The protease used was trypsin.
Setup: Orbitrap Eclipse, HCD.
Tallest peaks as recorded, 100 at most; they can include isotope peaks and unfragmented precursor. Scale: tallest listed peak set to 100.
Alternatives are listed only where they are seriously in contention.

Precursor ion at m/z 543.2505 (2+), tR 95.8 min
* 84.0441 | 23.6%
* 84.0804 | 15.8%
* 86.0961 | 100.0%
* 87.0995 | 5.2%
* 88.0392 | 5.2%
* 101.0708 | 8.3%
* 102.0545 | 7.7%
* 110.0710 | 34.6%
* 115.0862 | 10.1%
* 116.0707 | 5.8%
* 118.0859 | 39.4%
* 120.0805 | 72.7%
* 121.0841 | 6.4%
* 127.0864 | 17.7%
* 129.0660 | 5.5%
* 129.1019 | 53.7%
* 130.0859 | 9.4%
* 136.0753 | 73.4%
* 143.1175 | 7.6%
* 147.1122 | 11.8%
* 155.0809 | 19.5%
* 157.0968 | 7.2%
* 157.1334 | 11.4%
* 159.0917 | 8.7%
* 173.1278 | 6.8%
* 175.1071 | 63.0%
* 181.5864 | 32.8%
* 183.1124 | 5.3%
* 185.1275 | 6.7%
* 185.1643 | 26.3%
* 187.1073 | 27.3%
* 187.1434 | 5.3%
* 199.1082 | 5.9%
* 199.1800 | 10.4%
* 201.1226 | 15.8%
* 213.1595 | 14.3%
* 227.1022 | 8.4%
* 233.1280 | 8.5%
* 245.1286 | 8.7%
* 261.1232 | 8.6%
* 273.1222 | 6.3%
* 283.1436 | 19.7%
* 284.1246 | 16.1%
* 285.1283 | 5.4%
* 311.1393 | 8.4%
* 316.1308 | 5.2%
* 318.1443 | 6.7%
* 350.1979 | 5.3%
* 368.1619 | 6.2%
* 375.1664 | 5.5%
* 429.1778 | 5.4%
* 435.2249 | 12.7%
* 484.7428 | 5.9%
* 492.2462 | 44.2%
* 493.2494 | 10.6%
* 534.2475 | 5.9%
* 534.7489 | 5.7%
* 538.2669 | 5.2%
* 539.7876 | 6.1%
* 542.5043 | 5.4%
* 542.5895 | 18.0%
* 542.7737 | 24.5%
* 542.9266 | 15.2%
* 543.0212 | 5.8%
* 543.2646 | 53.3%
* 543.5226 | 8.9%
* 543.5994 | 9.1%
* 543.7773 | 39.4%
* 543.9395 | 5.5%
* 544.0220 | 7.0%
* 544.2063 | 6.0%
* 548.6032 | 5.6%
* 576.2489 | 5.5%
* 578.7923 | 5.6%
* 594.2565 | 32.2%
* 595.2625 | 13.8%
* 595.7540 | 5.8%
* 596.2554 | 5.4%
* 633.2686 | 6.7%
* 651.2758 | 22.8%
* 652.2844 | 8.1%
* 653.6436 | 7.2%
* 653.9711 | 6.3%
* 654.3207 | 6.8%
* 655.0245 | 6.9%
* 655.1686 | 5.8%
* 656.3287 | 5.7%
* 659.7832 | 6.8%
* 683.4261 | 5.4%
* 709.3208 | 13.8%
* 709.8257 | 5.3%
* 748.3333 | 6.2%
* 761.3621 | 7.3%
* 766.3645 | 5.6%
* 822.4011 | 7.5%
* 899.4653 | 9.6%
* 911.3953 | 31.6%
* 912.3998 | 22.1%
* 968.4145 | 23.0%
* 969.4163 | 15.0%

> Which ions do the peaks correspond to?
118.0859 (y1), 175.1071 (y2), 435.2249 (y4), 492.2462 (y5), 311.1393 (b2), 368.1619 (b3), 594.2565 (b5), 651.2758 (b6), 748.3333 (b7), 911.3953 (b8), 968.4145 (b9), 157.0968 (y2-H2O), 576.2489 (b5-H2O), 633.2686 (b6-H2O), 283.1436 (a2), 534.2475 (precursor-H2O^2+), 284.1246 (int. GPE), 318.1443 (int. YGP), 375.1664 (int. GPYG), 84.0441 (imm. E-H2O), 102.0545 (imm. E), 120.0805 (imm. F), 136.0753 (imm. Y), 121.0841 (imm. F 13C), 285.1283 (int. GPE 13C), 493.2494 (y5 13C), 534.7489 (precursor-H2O^2+ 13C), 595.2625 (b5 13C), 652.2844 (b6 13C), 912.3998 (b8 13C), 969.4163 (b9 13C)

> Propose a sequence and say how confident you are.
{"FYGPEGPYGV": 0.99}

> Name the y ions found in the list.
y1, y2, y4 and y5.

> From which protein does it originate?
Membrane-associated progesterone receptor component 1 (PGRMC1, O00264), residues 106 to 115.

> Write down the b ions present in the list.
b2, b3, b5, b6, b7, b8 and b9.